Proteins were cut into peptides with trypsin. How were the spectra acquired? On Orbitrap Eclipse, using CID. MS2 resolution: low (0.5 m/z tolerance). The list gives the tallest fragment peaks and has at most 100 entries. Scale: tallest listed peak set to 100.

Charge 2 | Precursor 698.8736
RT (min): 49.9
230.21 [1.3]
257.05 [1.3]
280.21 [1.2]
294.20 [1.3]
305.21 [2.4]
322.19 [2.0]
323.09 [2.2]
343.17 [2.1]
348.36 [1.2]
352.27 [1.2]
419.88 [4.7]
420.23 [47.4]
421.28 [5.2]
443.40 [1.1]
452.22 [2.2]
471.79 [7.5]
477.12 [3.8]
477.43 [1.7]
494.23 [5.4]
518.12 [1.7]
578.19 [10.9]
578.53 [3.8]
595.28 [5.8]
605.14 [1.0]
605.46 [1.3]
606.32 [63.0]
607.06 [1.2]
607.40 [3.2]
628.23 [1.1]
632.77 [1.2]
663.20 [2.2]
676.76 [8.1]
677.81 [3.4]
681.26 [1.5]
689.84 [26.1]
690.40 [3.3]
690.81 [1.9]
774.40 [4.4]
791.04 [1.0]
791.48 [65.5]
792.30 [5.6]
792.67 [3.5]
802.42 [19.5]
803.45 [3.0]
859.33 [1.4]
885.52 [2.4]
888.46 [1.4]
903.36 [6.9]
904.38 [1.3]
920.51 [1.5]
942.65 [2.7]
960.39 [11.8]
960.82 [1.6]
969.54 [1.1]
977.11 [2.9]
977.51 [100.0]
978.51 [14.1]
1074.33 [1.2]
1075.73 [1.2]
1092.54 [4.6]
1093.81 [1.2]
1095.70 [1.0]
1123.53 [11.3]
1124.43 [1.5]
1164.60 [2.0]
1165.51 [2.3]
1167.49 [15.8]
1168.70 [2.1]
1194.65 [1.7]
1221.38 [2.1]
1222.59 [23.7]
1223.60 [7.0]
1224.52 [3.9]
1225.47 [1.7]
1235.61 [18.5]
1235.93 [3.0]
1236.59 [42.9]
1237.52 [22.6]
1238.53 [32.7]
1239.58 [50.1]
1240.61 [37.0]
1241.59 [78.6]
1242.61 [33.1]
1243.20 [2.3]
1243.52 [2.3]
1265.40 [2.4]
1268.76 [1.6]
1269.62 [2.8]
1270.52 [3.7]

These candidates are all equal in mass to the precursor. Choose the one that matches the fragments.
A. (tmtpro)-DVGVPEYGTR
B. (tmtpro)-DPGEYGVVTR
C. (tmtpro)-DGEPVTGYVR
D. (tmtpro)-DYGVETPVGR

Option C: (tmtpro)-DGEPVTGYVR. Count of matched b and y ions: 3 for A, 3 for B, 13 for C and 5 for D.

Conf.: confident, 99%
Ion assignments: 494.23 [y4]; 595.28 [y5]; 791.48 [y7]; 977.51 [y9]; 420.23 [b1]; 606.32 [b3]; 802.42 [b5]; 960.39 [b7]; 1123.53 [b8]; 1222.59 [b9]; 885.52 [b6-18]; 578.19 [a3]; 689.84 [precursor-18(2+)]; 421.28 [b1 isotope]; 792.30 [y7 isotope]; 803.45 [b5 isotope]; 978.51 [y9 isotope]; 1124.43 [b8 isotope]; 1223.60 [b9 isotope]